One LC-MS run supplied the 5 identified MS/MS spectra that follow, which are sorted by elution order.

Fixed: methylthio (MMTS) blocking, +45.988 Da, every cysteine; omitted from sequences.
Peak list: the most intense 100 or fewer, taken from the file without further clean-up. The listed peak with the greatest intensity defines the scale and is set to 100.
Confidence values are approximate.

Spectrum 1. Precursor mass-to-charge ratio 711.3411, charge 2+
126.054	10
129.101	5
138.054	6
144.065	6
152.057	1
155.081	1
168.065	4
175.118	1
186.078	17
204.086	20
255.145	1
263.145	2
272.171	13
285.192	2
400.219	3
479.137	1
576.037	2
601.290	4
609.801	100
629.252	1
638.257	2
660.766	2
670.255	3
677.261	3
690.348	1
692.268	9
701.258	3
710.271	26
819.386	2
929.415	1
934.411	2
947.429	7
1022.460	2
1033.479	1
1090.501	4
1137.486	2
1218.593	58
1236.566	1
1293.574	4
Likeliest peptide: KGVDETTSEPR plus O-linked sugar of composition HexNAc1 (+203.079 Da), site not determined (confidence 0.90)
Labelled peaks:
mz,ion
138.05,HexNAc fragment
144.07,HexNAc fragment
168.07,HexNAc-2H2O
175.12,y1
186.08,HexNAc-H2O
204.09,HexNAc
272.17,y2
285.19,b3
400.22,b4
609.80,Y0^2+
690.35,y6
819.39,y7
929.42,b9-H2O
934.41,y8
947.43,b9
1033.48,y9
1090.50,y10
1218.59,Y0

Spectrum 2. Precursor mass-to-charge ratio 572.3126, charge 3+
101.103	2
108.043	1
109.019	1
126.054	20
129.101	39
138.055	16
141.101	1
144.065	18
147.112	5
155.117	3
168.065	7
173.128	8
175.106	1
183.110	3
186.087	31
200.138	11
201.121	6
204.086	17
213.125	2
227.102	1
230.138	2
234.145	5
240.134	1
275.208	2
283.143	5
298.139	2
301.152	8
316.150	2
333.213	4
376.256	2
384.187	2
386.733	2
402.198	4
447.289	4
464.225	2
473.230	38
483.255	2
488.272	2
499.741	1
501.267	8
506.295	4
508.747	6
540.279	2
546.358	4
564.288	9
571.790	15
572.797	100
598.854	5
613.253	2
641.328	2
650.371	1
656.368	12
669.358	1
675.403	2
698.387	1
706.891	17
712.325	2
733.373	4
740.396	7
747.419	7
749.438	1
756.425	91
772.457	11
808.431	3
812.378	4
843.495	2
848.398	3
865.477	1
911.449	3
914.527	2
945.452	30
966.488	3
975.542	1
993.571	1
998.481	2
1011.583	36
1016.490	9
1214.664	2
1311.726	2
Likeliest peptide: VTDGKPAAPEVATKK plus O-linked sugar of composition HexNAc1 (+203.079 Da), site not determined (confidence 0.90)
Labelled peaks:
mz,ion
129.10,y1-H2O
138.06,HexNAc fragment
144.07,HexNAc fragment
147.11,y1
168.07,HexNAc-2H2O
173.13,a2
183.11,b2-H2O
201.12,b2
204.09,HexNAc
227.10,internal PE
240.13,internal PAA
275.21,y2
298.14,b3-H2O
301.15,internal DGK
316.15,b3
376.26,y3
386.73,y7^2+
402.20,internal TDGK
447.29,y4
483.26,b5-H2O
501.27,b5
506.30,y10^2+
546.36,y5
598.85,y12^2+
656.37,y13^2+
669.36,b7
675.40,y6
706.89,y14^2+
740.40,b8
756.43,Y0^2+
772.46,y7
843.50,y8
914.53,y9
966.49,b10
993.57,y10-H2O
1011.58,y10
1311.73,y13

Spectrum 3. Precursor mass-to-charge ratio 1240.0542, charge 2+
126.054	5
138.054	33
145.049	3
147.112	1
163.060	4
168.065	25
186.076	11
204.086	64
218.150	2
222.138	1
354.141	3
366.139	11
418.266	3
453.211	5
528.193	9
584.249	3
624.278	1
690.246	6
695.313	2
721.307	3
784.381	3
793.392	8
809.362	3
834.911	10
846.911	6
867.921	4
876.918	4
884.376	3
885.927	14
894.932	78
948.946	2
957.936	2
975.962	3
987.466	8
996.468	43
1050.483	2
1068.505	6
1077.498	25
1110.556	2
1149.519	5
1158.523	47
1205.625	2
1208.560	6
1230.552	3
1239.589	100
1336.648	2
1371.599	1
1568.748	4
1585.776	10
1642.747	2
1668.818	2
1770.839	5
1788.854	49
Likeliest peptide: ESHVMHYGN(HexNAc2Hex3)LSIAK picked at isotope +1 (confidence 0.90)
Labelled peaks:
mz,ion
138.05,HexNAc fragment
168.07,HexNAc-2H2O
186.08,HexNAc-H2O
204.09,HexNAc
218.15,y2
354.14,b3
366.14,HexHexNAc
418.27,y4
453.21,b4
528.19,Hex2HexNAc
584.25,b5
721.31,b6
793.39,Y0^2+
884.38,b7
894.93,Y1^2+
996.47,Y2^2+
1077.50,Y3^2+
1158.52,Y4^2+
1585.78,Y0
1788.85,Y1

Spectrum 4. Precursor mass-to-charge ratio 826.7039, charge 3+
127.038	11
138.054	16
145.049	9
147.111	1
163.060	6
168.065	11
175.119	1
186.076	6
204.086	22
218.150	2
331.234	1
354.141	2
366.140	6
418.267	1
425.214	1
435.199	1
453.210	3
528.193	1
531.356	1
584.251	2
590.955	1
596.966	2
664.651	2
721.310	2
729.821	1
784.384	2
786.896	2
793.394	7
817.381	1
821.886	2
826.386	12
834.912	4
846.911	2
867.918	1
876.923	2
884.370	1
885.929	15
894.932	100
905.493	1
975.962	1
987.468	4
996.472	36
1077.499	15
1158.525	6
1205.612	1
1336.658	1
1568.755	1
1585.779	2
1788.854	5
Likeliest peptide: ESHVMHYGN(HexNAc2Hex3)LSIAK (confidence 0.90)
Labelled peaks:
mz,ion
138.05,HexNAc fragment
168.07,HexNAc-2H2O
186.08,HexNAc-H2O
204.09,HexNAc
218.15,y2
354.14,b3
366.14,HexHexNAc
418.27,y4
425.21,a4
453.21,b4
528.19,Hex2HexNAc
584.25,b5
664.65,Y2^3+
721.31,b6
793.39,Y0^2+
894.93,Y1^2+
996.47,Y2^2+
1077.50,Y3^2+
1158.53,Y4^2+
1585.78,Y0
1788.85,Y1

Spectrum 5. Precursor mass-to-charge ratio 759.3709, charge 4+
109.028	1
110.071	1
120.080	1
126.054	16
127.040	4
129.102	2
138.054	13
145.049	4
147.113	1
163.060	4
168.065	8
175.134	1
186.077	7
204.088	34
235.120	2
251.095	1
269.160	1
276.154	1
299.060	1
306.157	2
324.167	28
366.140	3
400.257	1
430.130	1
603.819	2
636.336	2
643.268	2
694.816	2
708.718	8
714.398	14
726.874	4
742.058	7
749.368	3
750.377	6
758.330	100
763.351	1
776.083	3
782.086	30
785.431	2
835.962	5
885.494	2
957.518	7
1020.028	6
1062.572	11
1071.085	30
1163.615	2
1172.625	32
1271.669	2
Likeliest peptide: LN(HexNAc2Hex3)GSVTGLKPGLHGFHIHEK picked at isotope +1 (confidence 0.90)
Labelled peaks:
mz,ion
110.07,imm H
120.08,imm F
129.10,y1-H2O
138.05,HexNAc fragment
147.11,y1
168.07,HexNAc-2H2O
186.08,HexNAc-H2O
204.09,HexNAc
276.15,y2
366.14,HexHexNAc
400.26,internal TGLK
636.34,y11^2+
714.40,Y0^3+
782.09,Y1^3+
785.43,y14^2+
835.96,y15^2+
885.49,y16^2+
957.52,y18^2+
1071.09,Y0^2+
1172.63,Y1^2+
1271.67,y11

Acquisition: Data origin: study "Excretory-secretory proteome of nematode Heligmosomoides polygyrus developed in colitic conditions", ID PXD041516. The sample was taken from Heligmosomoides polygyrus bakeri. The study compares the excretory-secretory proteins of Heligmosomoides polygyrus bakeri fourth-stage larvae, males and females, that developed in mice with dextran sulphate sodium-induced colitis or in untreated control mice. Larvae were collected six days after infection, cultured by sex, and their secreted proteins identified by LC-MS/MS. Sample details: material: excretory-secretory products; time: L4 stage (6 days post infection). The peptides result from digestion with trypsin. Spectrometer: LTQ Orbitrap Elite.